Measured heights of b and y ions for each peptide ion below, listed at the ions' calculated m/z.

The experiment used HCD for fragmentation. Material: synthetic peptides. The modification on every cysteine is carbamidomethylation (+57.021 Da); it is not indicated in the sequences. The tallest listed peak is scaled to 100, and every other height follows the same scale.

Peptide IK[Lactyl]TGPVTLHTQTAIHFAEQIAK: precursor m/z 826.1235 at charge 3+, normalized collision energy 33
147.1128 20 y1
218.1499 24 y2
314.2074 98 b2
331.2340 15 y3
415.2551 28 b3
459.2926 17 y4
472.2534 19 y8++
569.3293 7 b5
588.3351 13 y5
659.3723 23 y6
729.3910 7 y13++
797.9205 30 y14++
806.4407 30 y7
854.4625 9 y15++
904.9863 23 y16++
909.4991 7 b16++
943.4996 42 y8
1003.0469 21 y18++
1009.5389 21 b18++
1031.5576 48 y19++
1056.5836 11 y9
1073.5682 35 b19++
1082.0814 100 y20++
1127.6207 12 y10
1182.1395 16 y21++
1228.6685 23 y11
1356.7271 15 y12
1420.7794 8 b13
1457.7747 34 y13
1533.8635 5 b14
1594.8336 34 y14
1707.9177 9 y15
1808.9653 7 y16

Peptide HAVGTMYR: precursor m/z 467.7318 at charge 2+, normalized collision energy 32
175.1190 23 y1
209.1033 100 b2
308.1717 10 b3
338.1823 4 y2
365.1932 3 b4
466.2408 2 b5
469.2228 2 y3
570.2704 3 y4
597.2814 2 b6
627.2919 39 y5
726.3604 94 y6
760.3447 2 b7
797.3975 78 y7

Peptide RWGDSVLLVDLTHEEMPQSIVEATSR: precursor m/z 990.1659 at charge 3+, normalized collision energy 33
175.1190 100 y1
515.2361 19 b4
662.3468 14 y6
807.3831 33 y14++
811.4203 38 b14++
814.4206 13 b7
862.4629 15 y8
875.9416 32 b15++
941.4618 12 b16++
1087.5742 72 y10
1097.5334 15 b19++
1141.6000 30 b10
1218.6147 18 y11
1347.6573 14 y12
1355.7318 25 b12
1476.6998 17 y13

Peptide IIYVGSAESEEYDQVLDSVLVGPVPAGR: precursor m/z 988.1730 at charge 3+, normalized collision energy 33
175.1190 7 y1
227.1754 18 b2
232.1404 3 y2
303.1775 1 y3
390.2387 19 b3
400.2303 28 y4
489.3072 5 b4
499.2987 1 y5
546.3286 2 b5
596.3515 45 y6
633.3607 2 b6
653.3729 100 y7
704.3978 3 b7
752.4413 40 y8
833.4404 7 b8
865.5254 41 y9
920.4724 2 b9
964.5938 6 y10
1049.5150 3 b10
1051.6259 8 y11
1166.6528 12 y12
1178.5576 10 b11
1279.7368 11 y13
1341.6208 3 b12
1378.8053 2 y14
1456.6478 3 b13
1506.8639 1 y15
1584.7064 3 b14
1621.8907 1 y16
1683.7748 2 b15

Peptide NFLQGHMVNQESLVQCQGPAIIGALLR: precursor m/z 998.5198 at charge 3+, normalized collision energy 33
175.1190 100 y1
262.1186 19 b2
288.2030 19 y2
529.3456 35 y5
642.4297 33 y6
755.5138 27 y7
923.6036 56 y9
927.4506 43 b8
980.6251 93 y10
1041.4934 28 b9
1108.6837 41 y11
1268.7144 34 y12
1396.7729 42 y13
1495.8413 17 y14

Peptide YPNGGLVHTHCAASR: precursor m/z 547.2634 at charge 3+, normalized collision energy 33
175.1190 18 y1
261.1234 12 b2
351.1610 20 y6++
401.6849 10 y7++
404.2252 11 y4
470.2143 30 y8++
519.7485 11 y9++
564.2559 34 y5
576.2905 11 y10++
604.8013 7 y11++
633.3120 53 y12++
690.3335 100 y13++
701.3148 44 y6
738.8599 23 y14++
802.3624 49 y7
939.4214 44 y8
1038.4897 14 y9

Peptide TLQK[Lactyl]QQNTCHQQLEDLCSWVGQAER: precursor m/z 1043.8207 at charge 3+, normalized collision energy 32
175.1190 25 y1
215.1390 44 b2
252.1323 1 y4++
272.1605 3 b4++
304.1616 17 y2
343.1976 26 b3
375.1987 32 y3
457.2405 23 b7++
503.2572 9 y4
543.3137 26 b4
560.2787 100 y5
659.3471 53 y6
671.3723 11 b5
781.8670 4 y13++
799.4308 15 b6
840.9097 2 b13++
845.4265 30 y7
845.8963 4 y14++
909.9256 17 y15++
913.4738 8 b7
932.4584 50 y8
1014.5214 3 b8
1058.4703 1 y17++
1092.4891 9 y9
1166.0156 8 y19++
1294.0742 5 y21++
1567.7281 1 b12

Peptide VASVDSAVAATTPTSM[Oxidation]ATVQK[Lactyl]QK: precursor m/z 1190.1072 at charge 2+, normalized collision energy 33
171.1128 35 b2
258.1448 76 b3
275.1714 18 y2
357.2133 19 b4
472.2402 38 b5
475.2875 75 y3
559.2722 19 b6
603.3461 79 y4
630.3093 79 b7
702.4145 46 y5
729.3777 21 b8
803.4622 59 y6
874.4993 40 y7
1108.5667 29 y9
1306.6671 100 y11
1407.7148 34 y12
1508.7625 33 y13
1579.7996 31 y14
1650.8367 28 y15

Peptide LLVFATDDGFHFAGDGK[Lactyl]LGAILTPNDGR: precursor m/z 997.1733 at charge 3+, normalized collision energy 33
175.1190 6 y1
227.1754 100 b2
232.1404 51 y2
279.6352 1 y5++
326.2438 24 b3
330.1590 1 y6++
347.1674 3 y3
461.2103 3 y4
473.3122 3 b4
544.3494 2 b5
558.2631 76 y5
645.3970 1 b6
659.3107 56 y6
772.3948 78 y7
875.4509 1 b8
885.4789 39 y8
932.4492 2 b17++
955.9896 6 y18++
956.5160 22 y9
1013.5374 77 y10
1017.5020 2 b19++
1058.0345 3 y20++
1079.5408 1 b10
1115.5480 3 y21++
1126.6215 32 y11
1173.0615 1 y22++
1216.5997 4 b11
1223.5853 5 y23++
1259.1039 5 y24++
1326.7375 3 y12
1332.6381 11 y25++
1363.6681 3 b12
1382.1722 4 y26++
1383.7590 15 y13
1434.7052 5 b13
1498.7860 3 y14
1555.8075 11 y15
1606.7537 3 b15
1626.8446 14 y16
1663.7751 4 b16
1773.9130 8 y17
1863.8912 2 b17
1910.9719 2 y18

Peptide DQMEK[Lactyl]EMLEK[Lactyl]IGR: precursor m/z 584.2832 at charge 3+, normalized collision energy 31
175.1190 59 y1
232.1404 50 y2
244.0928 45 b2
273.1739 6 y4++
345.2245 41 y3
352.6496 8 b5++
375.1333 4 b3
394.2372 30 y6++
504.1759 9 b4
545.3406 64 y4
674.3832 100 y5
704.2920 20 b5
787.4672 67 y6
818.4077 2 y12++
833.3345 30 b6
918.5077 15 y7
964.3751 3 b7
1047.5503 1 y8
1206.5017 3 b9
1247.6664 5 y9